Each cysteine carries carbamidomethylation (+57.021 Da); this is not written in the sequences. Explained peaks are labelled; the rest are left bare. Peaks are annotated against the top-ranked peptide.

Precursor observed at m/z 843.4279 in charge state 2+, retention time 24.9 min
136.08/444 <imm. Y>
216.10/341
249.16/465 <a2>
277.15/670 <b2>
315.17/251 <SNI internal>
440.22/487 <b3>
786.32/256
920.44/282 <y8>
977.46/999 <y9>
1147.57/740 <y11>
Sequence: YLYVGIGSNSNITER
Confidence: high
Modified residues: none
Theoretical neutral mass: 1684.8420 Da
Precursor mass error: -0.5 ppm
Matched intensity: 88%
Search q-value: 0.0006
Order not shown by the fragments: Y1-L2, G5-I6, S8-R15

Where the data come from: The sample: material: biological traces on historical clothing; extract: SDS-PAGE single band, trypsin digest. Digestion: trypsin. Acquisition instrument: Orbitrap Astral.